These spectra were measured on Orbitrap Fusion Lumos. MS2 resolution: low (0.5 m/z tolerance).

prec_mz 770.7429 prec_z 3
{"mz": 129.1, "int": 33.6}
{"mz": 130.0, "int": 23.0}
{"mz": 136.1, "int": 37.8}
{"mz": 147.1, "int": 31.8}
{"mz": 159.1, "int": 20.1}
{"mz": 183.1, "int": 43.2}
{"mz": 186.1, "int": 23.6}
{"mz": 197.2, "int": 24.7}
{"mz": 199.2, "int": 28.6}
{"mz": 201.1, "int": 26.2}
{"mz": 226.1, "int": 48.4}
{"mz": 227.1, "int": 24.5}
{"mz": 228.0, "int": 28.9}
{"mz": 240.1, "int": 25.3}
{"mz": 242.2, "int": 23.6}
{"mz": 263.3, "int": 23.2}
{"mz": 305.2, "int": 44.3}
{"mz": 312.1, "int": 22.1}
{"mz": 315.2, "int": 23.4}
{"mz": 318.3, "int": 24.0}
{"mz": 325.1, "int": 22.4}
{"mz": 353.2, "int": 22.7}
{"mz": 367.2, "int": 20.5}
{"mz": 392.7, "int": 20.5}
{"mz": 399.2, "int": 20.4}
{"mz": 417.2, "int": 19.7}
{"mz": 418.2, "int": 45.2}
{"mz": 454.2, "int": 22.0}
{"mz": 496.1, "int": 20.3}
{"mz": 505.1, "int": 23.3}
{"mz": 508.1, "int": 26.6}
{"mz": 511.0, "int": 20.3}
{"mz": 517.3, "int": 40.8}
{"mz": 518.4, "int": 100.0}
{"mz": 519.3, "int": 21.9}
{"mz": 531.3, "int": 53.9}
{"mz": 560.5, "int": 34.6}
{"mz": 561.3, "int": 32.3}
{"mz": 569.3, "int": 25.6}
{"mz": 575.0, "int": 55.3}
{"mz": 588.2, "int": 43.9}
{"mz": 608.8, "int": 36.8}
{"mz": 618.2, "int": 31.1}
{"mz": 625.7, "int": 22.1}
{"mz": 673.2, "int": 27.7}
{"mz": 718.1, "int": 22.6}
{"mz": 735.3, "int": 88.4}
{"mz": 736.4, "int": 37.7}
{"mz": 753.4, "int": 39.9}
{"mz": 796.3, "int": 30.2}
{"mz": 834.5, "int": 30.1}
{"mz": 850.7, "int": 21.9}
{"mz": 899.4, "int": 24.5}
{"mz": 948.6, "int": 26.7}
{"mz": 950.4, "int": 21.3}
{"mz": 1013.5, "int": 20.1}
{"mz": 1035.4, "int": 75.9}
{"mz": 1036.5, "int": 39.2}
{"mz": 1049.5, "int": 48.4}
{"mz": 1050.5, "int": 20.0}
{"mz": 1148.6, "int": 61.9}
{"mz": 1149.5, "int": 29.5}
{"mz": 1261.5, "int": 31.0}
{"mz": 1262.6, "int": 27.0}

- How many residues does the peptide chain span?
  A total of 21 residues.

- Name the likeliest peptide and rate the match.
  [Gln->pyro-Glu]-QKPGHPEYDILTNVFAVLSAK
Confidence: secure
Alternative assignments: none found

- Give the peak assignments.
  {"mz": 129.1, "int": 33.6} y1-H2O
{"mz": 130.0, "int": 23.0} unknown
{"mz": 136.1, "int": 37.8} Imm-Y
{"mz": 147.1, "int": 31.8} y1
{"mz": 159.1, "int": 20.1} unknown
{"mz": 183.1, "int": 43.2} unknown
{"mz": 186.1, "int": 23.6} unknown
{"mz": 197.2, "int": 24.7} unknown
{"mz": 199.2, "int": 28.6} unknown
{"mz": 201.1, "int": 26.2} y2-NH3
{"mz": 226.1, "int": 48.4} unknown
{"mz": 227.1, "int": 24.5} unknown
{"mz": 228.0, "int": 28.9} unknown
{"mz": 240.1, "int": 25.3} b2
{"mz": 242.2, "int": 23.6} unknown
{"mz": 263.3, "int": 23.2} unknown
{"mz": 305.2, "int": 44.3} y3
{"mz": 312.1, "int": 22.1} unknown
{"mz": 315.2, "int": 23.4} unknown
{"mz": 318.3, "int": 24.0} unknown
{"mz": 325.1, "int": 22.4} unknown
{"mz": 353.2, "int": 22.7} unknown
{"mz": 367.2, "int": 20.5} unknown
{"mz": 392.7, "int": 20.5} unknown
{"mz": 399.2, "int": 20.4} unknown
{"mz": 417.2, "int": 19.7} unknown
{"mz": 418.2, "int": 45.2} y4
{"mz": 454.2, "int": 22.0} unknown
{"mz": 496.1, "int": 20.3} unknown
{"mz": 505.1, "int": 23.3} unknown
{"mz": 508.1, "int": 26.6} unknown
{"mz": 511.0, "int": 20.3} unknown
{"mz": 517.3, "int": 40.8} y5
{"mz": 518.4, "int": 100.0} b9++
{"mz": 519.3, "int": 21.9} unknown
{"mz": 531.3, "int": 53.9} b5
{"mz": 560.5, "int": 34.6} unknown
{"mz": 561.3, "int": 32.3} unknown
{"mz": 569.3, "int": 25.6} unknown
{"mz": 575.0, "int": 55.3} b10++
{"mz": 588.2, "int": 43.9} y6
{"mz": 608.8, "int": 36.8} unknown
{"mz": 618.2, "int": 31.1} unknown
{"mz": 625.7, "int": 22.1} unknown
{"mz": 673.2, "int": 27.7} unknown
{"mz": 718.1, "int": 22.6} unknown
{"mz": 735.3, "int": 88.4} y7
{"mz": 736.4, "int": 37.7} y7 13C
{"mz": 753.4, "int": 39.9} unknown
{"mz": 796.3, "int": 30.2} unknown
{"mz": 834.5, "int": 30.1} y8
{"mz": 850.7, "int": 21.9} unknown
{"mz": 899.4, "int": 24.5} unknown
{"mz": 948.6, "int": 26.7} y9
{"mz": 950.4, "int": 21.3} unknown
{"mz": 1013.5, "int": 20.1} unknown
{"mz": 1035.4, "int": 75.9} b9
{"mz": 1036.5, "int": 39.2} b9 13C
{"mz": 1049.5, "int": 48.4} y10
{"mz": 1050.5, "int": 20.0} y10 13C
{"mz": 1148.6, "int": 61.9} b10
{"mz": 1149.5, "int": 29.5} b10 13C
{"mz": 1261.5, "int": 31.0} b11
{"mz": 1262.6, "int": 27.0} b11 13C